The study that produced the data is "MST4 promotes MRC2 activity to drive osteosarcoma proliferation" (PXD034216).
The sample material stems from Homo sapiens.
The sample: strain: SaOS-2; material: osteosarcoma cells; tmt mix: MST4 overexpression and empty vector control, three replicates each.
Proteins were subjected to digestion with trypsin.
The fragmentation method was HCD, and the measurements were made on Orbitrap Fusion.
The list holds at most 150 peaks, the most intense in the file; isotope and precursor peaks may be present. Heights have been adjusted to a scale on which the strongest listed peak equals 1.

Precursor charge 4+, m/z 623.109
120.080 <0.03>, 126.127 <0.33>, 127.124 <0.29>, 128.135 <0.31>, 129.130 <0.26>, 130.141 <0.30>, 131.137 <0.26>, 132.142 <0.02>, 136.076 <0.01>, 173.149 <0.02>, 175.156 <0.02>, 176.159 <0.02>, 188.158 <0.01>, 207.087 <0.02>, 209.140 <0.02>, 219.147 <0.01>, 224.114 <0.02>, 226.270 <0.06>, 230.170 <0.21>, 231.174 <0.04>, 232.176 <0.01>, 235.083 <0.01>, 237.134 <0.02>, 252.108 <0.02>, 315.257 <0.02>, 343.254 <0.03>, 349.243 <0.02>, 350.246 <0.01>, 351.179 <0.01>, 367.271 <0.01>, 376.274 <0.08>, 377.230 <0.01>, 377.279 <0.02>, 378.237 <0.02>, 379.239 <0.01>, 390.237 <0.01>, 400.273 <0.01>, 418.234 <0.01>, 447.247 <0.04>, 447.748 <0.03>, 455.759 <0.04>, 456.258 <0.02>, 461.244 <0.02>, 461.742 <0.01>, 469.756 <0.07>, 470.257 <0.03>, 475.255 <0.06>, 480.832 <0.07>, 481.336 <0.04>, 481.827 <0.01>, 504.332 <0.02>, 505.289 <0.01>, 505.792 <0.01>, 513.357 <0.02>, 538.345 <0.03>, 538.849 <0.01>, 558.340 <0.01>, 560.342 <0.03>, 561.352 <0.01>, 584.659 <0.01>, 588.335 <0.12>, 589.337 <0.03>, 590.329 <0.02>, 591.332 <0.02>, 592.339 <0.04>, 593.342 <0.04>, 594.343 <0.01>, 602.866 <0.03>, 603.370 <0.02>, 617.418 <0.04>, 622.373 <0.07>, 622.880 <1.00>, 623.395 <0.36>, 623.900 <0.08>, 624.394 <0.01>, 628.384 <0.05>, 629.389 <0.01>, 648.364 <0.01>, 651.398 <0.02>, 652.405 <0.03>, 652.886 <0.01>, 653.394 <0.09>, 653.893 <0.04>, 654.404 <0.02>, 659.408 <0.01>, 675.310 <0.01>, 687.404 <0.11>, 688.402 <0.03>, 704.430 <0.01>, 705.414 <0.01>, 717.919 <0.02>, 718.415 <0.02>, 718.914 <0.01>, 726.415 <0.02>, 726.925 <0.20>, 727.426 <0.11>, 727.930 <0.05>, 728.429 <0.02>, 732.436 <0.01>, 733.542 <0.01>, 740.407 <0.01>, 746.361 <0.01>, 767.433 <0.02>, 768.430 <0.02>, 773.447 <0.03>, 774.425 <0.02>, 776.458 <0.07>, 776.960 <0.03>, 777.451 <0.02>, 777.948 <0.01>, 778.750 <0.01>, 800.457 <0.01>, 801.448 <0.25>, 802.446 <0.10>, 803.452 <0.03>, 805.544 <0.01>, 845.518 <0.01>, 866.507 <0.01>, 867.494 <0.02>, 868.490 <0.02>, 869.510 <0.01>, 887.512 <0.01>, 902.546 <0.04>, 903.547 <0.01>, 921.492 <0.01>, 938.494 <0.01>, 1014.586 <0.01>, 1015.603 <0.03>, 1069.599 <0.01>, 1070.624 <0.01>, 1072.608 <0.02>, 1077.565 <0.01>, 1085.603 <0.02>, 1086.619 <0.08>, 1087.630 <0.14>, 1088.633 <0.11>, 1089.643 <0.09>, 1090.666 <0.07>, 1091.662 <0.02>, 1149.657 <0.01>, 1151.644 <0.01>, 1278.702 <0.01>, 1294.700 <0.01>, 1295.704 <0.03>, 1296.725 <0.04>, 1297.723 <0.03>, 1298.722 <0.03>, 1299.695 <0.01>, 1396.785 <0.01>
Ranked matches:
  [TMT6plex]-GMGLVNHVFTEDNLK[TMT6plex]K[TMT6plex] (99%)
Modifications: a TMT 6/10/11-plex tag on the N-terminus, a TMT 6/10/11-plex tag on K15 and a TMT 6/10/11-plex tag on K16 | Molecular formula: C103[13C]12H188N25[15N]3O30S | Share of listed intensity explained: 53% | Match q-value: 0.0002 | Source protein: Amidophosphoribosyltransferase (PPAT, Q06203) | Protein positions: 66-81 | Residues whose order the peaks leave open: G1-M2, N13-L14
Fragment ions:
376.274 y1
367.271 y2^2
480.832 y4^2
538.345 y5^2
602.866 y6^2
653.394 y7^2
726.925 y8^2
776.458 y9^2
418.234 b2
475.255 b3
588.335 b4
687.404 b5
801.448 b6
469.756 b7^2
717.919 y8-18^2
718.415 y8-17^2
461.244 b7-17^2
390.237 a2
560.342 a4
659.408 a5
773.447 a6
209.140 HV-28 internal
224.114 NH-28 internal
237.134 HV internal
252.108 NH internal
351.179 VNH internal
120.080 immonium F
230.170 intact tag
126.127 tag reporter
127.124 tag reporter
128.135 tag reporter
129.130 tag reporter
130.141 tag reporter
131.137 tag reporter
132.142 tag reporter+i
231.174 intact tag+i
232.176 intact tag+2i
377.279 y1+i
461.742 b7-17^2+i
470.257 b7^2+i
481.336 y4^2+i
538.849 y5^2+i
589.337 b4+i
603.370 y6^2+i
653.893 y7^2+i
688.402 b5+i
718.914 y8-17^2+i
727.426 y8^2+i
727.930 y8^2+2i
728.429 y8^2+3i
776.960 y9^2+i
802.446 b6+i
803.452 b6+2i